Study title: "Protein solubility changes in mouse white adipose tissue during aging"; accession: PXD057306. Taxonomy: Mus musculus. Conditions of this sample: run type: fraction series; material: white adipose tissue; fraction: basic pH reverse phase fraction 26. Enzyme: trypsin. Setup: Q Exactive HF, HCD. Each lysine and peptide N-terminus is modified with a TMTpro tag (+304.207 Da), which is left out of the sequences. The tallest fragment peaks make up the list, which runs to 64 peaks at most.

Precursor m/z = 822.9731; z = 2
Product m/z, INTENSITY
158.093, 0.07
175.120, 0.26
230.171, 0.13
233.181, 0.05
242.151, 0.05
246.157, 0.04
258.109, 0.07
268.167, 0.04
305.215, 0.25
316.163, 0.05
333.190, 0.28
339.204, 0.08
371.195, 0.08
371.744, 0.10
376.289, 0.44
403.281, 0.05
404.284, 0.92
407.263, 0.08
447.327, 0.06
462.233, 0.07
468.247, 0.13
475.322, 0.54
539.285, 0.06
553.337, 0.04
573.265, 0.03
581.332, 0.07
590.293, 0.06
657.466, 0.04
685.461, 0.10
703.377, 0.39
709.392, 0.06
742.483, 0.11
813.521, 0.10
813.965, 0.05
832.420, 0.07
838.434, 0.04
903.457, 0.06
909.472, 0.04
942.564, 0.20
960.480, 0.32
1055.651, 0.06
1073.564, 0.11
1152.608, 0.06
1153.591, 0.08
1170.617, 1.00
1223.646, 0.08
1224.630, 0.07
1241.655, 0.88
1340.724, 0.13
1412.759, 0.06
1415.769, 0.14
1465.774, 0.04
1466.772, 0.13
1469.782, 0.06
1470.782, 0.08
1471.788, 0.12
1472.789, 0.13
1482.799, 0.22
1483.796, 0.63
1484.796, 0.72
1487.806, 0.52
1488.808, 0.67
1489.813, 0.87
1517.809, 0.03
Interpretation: VAPLGAELQESAR
Assignment confidence: 0.99
Modified residues: only the fixed ones; Formula: C65[13C]7H122N18[15N]2O23; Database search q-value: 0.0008; Source protein: Apolipoprotein A-I (Apoa1, Q00623); Observed mass: 1643.932 Da; Order taken from the database: none
Peaks accounted for:
175.120,y1 +R
246.157,y2 +A
333.190,y3 +S
462.233,y4 +E
590.293,y5 +Q
703.377,y6 +L
832.420,y7 +E
903.457,y8 +A
960.480,y9 +G
1073.564,y10 +L
1170.617,y11 +P
1241.655,y12 +A
404.284,b1 +V
475.322,b2 +A
685.461,b4 +PL
742.483,b5 +G
813.521,b6 +A
942.564,b7 +E
1055.651,b8 +L
158.093,y1-NH3
316.163,y3-NH3
573.265,y5-NH3
1152.608,y11-H2O
1153.591,y11-NH3
1223.646,y12-H2O
1224.630,y12-NH3
376.289,a1
447.327,a2
657.466,a4
813.965,precursor-H2O^2
242.151,int LQ
258.109,int QE
268.167,int PLG
339.204,int APLG
371.195,int ELQ
468.247,int PLGAE
581.332,int PLGAEL
305.215,whole tag